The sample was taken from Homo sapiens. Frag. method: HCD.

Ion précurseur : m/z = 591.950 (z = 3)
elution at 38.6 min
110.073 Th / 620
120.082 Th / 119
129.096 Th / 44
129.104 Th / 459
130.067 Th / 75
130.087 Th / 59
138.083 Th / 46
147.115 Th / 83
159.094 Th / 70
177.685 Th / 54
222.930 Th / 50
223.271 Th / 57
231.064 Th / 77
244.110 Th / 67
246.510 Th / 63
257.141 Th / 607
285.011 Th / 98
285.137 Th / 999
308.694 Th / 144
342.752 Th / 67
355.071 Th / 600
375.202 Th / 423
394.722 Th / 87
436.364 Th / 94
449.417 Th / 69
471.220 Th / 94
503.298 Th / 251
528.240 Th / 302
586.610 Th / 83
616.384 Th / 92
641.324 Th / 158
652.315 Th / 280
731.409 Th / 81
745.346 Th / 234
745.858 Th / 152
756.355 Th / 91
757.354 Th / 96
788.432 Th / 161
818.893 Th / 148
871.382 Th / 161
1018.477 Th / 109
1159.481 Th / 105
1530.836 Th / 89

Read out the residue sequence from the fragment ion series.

The precursor at m/z 591.950 with charge 3+ has a neutral mass of 1772.828 Da.

In the y series, reading runs from the C-terminus and begins at water plus a proton (19.018):
y1 147.115: +128.097 = K
y? 375.202: +228.087 = possibly M + P, or N + N (order not shown)
y? 503.298: +128.096 = K
y? 616.384: +113.086 = L/I
y? 731.409: +115.025 = D
y? 788.432: +57.023 = G
y? 1018.477: +230.045 = perhaps D + D
Gap between the last y ion and the whole peptide (MH+): 755.36 = residues not identified by this step

Starting from a proton (1.007), the b series reads from the N-terminus:
b2 285.137: +284.130 = possibly F + H (order not shown)
b3 471.220: +186.083 = W
b4 528.240: +57.020 = G
b5 641.324: +113.084 = L/I
b6 756.355: +115.031 = D
b7 871.382: +115.027 = D

The complement of y 788.432 lies 115.03 from b 871.382: D

These steps get as far as <284.130>WGLDDDGDLK<228.087>K, leaving the gaps open. I and L are not distinguished.

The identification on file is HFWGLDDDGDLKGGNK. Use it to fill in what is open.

Gap 284.130 -> HF (284.127)
Gap 228.087 -> GGN (228.086)
Peptide mass: 1772.812 Da (calculated).

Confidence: 99%
Annotation:
* 110.073 = H immonium
* 120.082 = F immonium
* 129.104 = y1-H2O
* 130.087 = y1-NH3
* 147.115 = y1
* 159.094 = W immonium
* 231.064 = int. DD
* 244.110 = int. WG
* 257.141 = a2
* 285.137 = b2
* 308.694 = y6^2
* 375.202 = y4
* 394.722 = y8^2
* 471.220 = b3
* 503.298 = y5
* 528.240 = b4
* 616.384 = y6
* 641.324 = b5
* 652.315 = y13^2
* 731.409 = y7
* 756.355 = b6
* 757.354 = b14^2
* 788.432 = y8
* 818.893 = y15^2
* 871.382 = b7
* 1018.477 = y10